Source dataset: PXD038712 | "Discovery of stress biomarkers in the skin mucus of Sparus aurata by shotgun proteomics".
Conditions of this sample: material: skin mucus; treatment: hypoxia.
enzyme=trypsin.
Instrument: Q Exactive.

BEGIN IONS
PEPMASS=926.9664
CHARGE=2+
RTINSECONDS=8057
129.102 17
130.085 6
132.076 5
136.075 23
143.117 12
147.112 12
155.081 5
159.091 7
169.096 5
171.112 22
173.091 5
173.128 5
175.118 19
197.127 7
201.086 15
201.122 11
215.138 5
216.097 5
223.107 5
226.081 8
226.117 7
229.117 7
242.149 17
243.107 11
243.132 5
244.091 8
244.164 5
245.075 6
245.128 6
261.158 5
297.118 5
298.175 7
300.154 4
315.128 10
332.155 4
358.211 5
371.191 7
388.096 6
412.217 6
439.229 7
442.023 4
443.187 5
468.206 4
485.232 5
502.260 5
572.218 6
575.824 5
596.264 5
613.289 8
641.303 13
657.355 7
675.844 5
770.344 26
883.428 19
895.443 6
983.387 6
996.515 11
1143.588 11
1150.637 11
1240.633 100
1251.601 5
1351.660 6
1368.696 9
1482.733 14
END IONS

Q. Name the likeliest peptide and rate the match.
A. AVAENQPFLIEAMTYR
Reliability: near certain

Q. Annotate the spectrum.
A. 136.075 -> Imm-Y, 143.117 -> a2, 171.112 -> b2, 173.091 -> int(AE-CO), 175.118 -> y1, 201.086 -> int(AE), 215.138 -> int(IE-CO), 216.097 -> int(EN-CO), 226.081 -> int(EN-H2O), 226.117 -> int(QP), 242.149 -> b3, 243.107 -> int(NQ), 243.132 -> int(IE), 244.091 -> int(EN), 245.128 -> int(PF), 261.158 -> int(FL), 297.118 -> int(AEN-H2O), 300.154 -> int(VAE), 315.128 -> int(AEN), 358.211 -> int(PFL), 371.191 -> b4, 439.229 -> y3, 443.187 -> int(AENQ), 468.206 -> b5-NH3, 485.232 -> b5, 596.264 -> b6-NH3, 613.289 -> b6, 641.303 -> y5, 675.844 -> y11-H2O 2+, 770.344 -> y6, 883.428 -> y7, 996.515 -> y8, 1143.588 -> y9, 1240.633 -> y10, 1351.660 -> y11-NH3, 1368.696 -> y11, 1482.733 -> y12

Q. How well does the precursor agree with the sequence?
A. The error is -0.4 ppm relative to the theoretical m/z of 926.9667.